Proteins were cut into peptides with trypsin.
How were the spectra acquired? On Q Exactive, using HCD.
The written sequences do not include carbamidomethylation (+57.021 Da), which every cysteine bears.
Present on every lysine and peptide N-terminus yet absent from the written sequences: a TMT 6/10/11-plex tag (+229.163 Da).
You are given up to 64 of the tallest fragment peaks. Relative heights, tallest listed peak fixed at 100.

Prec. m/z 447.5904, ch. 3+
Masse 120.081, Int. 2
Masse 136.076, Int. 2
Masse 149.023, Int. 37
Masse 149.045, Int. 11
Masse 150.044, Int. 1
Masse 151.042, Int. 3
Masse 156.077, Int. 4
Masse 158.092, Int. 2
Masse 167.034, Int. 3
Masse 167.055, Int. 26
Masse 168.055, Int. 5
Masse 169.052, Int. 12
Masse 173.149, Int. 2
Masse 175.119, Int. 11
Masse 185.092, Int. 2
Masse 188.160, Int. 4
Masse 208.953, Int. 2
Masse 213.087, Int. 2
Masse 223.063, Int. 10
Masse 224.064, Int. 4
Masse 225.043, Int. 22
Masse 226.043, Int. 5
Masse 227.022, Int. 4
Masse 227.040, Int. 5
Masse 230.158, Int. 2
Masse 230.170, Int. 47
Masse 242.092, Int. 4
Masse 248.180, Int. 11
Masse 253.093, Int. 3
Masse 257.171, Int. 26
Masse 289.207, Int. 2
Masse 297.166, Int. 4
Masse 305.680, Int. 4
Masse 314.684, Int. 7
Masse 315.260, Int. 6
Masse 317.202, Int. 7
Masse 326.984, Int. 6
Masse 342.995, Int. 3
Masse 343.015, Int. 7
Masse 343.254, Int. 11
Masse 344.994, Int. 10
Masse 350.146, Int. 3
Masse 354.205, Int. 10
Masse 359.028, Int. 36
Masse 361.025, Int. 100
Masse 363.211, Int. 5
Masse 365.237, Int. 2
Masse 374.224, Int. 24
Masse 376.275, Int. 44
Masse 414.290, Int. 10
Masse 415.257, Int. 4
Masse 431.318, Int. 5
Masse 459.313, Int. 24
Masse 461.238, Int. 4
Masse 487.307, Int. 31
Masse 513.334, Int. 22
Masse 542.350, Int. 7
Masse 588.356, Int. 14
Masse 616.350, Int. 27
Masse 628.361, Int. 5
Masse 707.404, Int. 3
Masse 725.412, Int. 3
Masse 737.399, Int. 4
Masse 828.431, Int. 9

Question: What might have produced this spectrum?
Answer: SGLEPDHK - very strong

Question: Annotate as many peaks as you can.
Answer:
230.170	cleaved tag
376.275	y1
487.307	b3
616.350	b4
257.171	y2²⁺
374.224	b2
459.313	a3
513.334	y2
588.356	a4
354.205	y4-H2O²⁺
828.431	b6
317.202	b1
314.684	y3²⁺
628.361	y3
363.211	y4²⁺
305.680	y3-H2O²⁺
707.404	y4-H2O
725.412	y4
350.146	int. PDH
289.207	a1